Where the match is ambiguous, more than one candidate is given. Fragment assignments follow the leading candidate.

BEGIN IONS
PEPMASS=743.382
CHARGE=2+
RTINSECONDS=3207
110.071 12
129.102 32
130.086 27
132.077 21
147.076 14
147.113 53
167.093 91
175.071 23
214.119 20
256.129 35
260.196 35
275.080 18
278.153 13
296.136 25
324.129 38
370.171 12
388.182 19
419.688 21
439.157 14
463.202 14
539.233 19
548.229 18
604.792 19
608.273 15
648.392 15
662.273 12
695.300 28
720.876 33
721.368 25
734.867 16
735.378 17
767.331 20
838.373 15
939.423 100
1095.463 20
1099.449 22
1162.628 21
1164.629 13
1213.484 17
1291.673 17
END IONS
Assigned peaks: y1 +K = 147.11; y2 +I = 260.20; y6 = 648.39; y11 = 1162.63; y12 +E = 1291.67; b2 +H[Carbamidomethyl]E = 324.13; b3 +D = 439.16; b6 +TNL = 767.33; b7 +A = 838.37; b7++ = 419.69; b8++ +S = 463.20; y1-H2O = 129.10; y1-NH3 = 130.09; b10-H2O = 1095.46; a1 = 167.09; a2 = 296.14; parent-NH3++ = 734.87; SS-CO internal = 147.08; SS internal = 175.07; imm. H = 110.07
Hits:
1. H[Carbamidomethyl]EDTNLASSTIIK, probability 65%
2. [Carbamidomethyl]-HEDTNLASSTIIK, probability 20%
The site of the modification is ambiguous.
Taxon: Mus musculus

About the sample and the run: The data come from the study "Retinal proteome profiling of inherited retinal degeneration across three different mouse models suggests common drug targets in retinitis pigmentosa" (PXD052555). The sample material stems from Mus musculus. Protein digestion was performed with trypsin. The peptide ions were fragmented by HCD; the mass spectrometer was Q Exactive.